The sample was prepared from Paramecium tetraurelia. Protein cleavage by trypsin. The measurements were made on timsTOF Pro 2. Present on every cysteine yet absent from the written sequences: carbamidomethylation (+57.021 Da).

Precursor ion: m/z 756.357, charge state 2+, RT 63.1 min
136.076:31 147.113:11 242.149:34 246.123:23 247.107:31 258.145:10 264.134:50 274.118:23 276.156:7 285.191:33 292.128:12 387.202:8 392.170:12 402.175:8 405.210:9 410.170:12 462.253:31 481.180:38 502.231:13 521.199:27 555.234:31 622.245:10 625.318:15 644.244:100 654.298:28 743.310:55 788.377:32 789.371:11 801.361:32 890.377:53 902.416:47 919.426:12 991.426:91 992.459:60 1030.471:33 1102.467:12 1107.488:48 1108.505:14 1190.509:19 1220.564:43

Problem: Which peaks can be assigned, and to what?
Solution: {"immonium Y": 136.076, "y1": 147.113, "y2-H2O": 258.145, "a2": 264.134, "b2-H2O": 274.118, "y2": 276.156, "b2": 292.128, "b3-H2O": 387.202, "b3": 405.210, "y4": 462.253, "b4-H2O": 502.231, "y5": 625.318, "y6": 788.377, "y8": 992.459, "y9": 1107.488, "y10": 1220.564}

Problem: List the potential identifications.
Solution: QYLDGFYYSVEK
ID confidence: 99%

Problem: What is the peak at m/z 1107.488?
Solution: m/z 1107.488 is identified as y9, representing the last 9 residues (DGFYYSVEK), charge 1+.

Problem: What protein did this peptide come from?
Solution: Uncharacterized protein (GSPATT00027785001, A0BDY7), residues 109 to 120; it is shared, with other genes numbering 1.

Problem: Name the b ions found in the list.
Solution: b2 and b3.

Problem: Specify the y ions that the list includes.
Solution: y1, y2, y4, y5, y6, y8, y9 and y10.